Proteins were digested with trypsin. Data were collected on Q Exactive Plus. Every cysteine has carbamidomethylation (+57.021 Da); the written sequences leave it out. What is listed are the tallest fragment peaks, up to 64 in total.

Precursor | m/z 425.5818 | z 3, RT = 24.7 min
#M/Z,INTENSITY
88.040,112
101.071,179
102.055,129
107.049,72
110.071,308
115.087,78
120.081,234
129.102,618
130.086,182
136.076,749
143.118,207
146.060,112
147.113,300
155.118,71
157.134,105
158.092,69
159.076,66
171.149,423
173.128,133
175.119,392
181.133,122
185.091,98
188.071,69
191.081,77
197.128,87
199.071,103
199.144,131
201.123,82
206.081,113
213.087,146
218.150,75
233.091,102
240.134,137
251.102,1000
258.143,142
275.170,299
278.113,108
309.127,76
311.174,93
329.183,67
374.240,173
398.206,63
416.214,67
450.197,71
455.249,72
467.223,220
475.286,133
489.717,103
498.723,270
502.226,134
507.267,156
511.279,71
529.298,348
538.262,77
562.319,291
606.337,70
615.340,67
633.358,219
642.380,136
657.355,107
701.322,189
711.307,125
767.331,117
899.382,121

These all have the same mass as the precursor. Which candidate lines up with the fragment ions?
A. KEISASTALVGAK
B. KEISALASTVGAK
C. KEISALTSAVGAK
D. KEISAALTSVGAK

B = KEISALASTVGAK.

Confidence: near certain
Explained peaks: y1 (147.11), y2 (218.15), y3 (275.17), y4 (374.24), y5 (475.29), y6 (562.32), y7 (633.36), b2 (258.14), b5 (529.30), b6 (642.38), y1-18 (129.10), y1-17 (130.09), y2-17 (201.12), y7-18 (615.34), b2-18 (240.13), TVGA internal (329.18), immonium E (102.06)